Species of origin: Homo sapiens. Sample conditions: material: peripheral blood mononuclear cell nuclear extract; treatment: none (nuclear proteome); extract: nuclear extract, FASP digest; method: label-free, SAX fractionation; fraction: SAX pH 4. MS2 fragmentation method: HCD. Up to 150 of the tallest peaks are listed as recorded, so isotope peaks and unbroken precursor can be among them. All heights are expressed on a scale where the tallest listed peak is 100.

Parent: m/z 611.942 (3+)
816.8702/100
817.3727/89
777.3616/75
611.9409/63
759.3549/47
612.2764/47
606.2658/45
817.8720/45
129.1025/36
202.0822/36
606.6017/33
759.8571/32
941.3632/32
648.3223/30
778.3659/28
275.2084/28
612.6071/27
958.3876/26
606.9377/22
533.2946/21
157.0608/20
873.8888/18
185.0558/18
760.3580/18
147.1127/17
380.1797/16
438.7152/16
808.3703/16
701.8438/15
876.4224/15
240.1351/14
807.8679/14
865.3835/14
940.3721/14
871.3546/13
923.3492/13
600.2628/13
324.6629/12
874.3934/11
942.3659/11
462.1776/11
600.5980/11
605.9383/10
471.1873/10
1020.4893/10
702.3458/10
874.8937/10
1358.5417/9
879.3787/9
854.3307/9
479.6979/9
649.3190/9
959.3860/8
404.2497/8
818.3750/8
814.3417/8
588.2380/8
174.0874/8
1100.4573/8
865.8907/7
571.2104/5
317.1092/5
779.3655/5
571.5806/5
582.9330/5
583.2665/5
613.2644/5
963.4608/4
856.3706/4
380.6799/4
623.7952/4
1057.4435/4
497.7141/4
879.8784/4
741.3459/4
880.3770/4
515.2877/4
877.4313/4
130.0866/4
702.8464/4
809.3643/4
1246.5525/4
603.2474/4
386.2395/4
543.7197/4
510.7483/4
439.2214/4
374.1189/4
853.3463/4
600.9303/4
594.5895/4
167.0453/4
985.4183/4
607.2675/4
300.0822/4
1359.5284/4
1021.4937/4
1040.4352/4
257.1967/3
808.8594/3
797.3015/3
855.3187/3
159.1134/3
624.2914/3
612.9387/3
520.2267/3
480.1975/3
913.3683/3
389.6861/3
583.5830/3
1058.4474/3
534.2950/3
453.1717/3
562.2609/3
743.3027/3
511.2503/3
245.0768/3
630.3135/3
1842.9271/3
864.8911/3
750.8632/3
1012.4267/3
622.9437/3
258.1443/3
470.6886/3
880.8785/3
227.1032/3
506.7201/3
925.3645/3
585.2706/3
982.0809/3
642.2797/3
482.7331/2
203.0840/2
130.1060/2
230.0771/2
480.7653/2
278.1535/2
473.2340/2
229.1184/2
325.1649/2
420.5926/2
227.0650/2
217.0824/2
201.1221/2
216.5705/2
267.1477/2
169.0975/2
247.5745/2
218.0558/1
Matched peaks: 147.1127 [y1], 275.2084 [y2], 404.2497 [y3], 533.2946 [y4], 267.1477 [y4++], 648.3223 [y5], 324.6629 [y5++], 777.3616 [y6], 876.4224 [y7], 438.7152 [y7++], 963.4608 [y8], 1020.4893 [y9], 510.7483 [y9++], 623.7952 [y11++], 701.8438 [y12++], 759.3549 [y13++], 816.8702 [y14++], 873.8888 [y15++], 582.9330 [y15+++], 202.0822 [b2], 317.1092 [b3], 588.2380 [b5], 814.3417 [b7], 871.3546 [b8], 958.3876 [b9], 479.6979 [b9++], 1057.4435 [b10], 129.1025 [y1-H2O], 130.0866 [y1-NH3], 257.1967 [y2-H2O], 386.2395 [y3-H2O], 515.2877 [y4-H2O], 258.1443 [y4-H2O++], 630.3135 [y5-H2O], 380.1797 [y6-H2O++], 473.2340 [y8-H2O++], 807.8679 [y14-H2O++], 808.3703 [y14-NH3++], 864.8911 [y15-H2O++], 865.3835 [y15-NH3++], 185.0558 [b2-NH3], 300.0822 [b3-NH3], 571.2104 [b5-NH3], 797.3015 [b7-NH3], 853.3463 [b8-H2O], 854.3307 [b8-NH3], 940.3721 [b9-H2O], 941.3632 [b9-NH3], 470.6886 [b9-H2O++], 471.1873 [b9-NH3++], 1040.4352 [b10-NH3], 520.2267 [b10-H2O++], 174.0874 [a2], 605.9383 [p-H2O+++], 606.2658 [p-NH3+++], 611.9409 [p+++], 201.1221 [internal VE-CO], 217.0824 [internal ED-CO], 227.0650 [internal ED-H2O], 227.1032 [internal PE], 229.1184 [internal VE], 230.0771 [internal ND], 245.0768 [internal ED], 374.1189 [internal EDE], 130.1060 [y1-H2O iso1], 203.0840 [b2 iso1], 325.1649 [y5++ iso1], 380.6799 [y6-H2O++ iso1], 480.1975 [b9++ iso1], 511.2503 [y9++ iso1], 534.2950 [y4 iso1], 583.2665 [y15+++ iso1], 606.6017 [p-NH3+++ iso1], 606.9377 [p-NH3+++ iso2], 607.2675 [p-NH3+++ iso3], 612.2764 [p+++ iso1], 612.6071 [p+++ iso2], 612.9387 [p+++ iso3], 624.2914 [y11++ iso1], 702.3458 [y12++ iso1], 702.8464 [y12++ iso2], 759.8571 [y13++ iso1], 760.3580 [y13++ iso2], 778.3659 [y6 iso1], 779.3655 [y6 iso2], 817.3727 [y14++ iso1], 817.8720 [y14++ iso2], 818.3750 [y14++ iso3], 865.8907 [y15-NH3++ iso1], 874.3934 [y15++ iso1], 874.8937 [y15++ iso2], 877.4313 [y7 iso1], 942.3659 [b9-NH3 iso1], 959.3860 [b9 iso1], 1021.4937 [y9 iso1], 1058.4474 [b10 iso1]
Call: SNDDRPEGSVEDEEKK
How sure: confident
Explained intensity: 84% | Protein: Apoptotic chromatin condensation inducer in the nucleus (ACIN1, Q9UKV3) | Protein positions: 797-812 | Taxon: Homo sapiens | Residues whose order the peaks leave open: P6-E7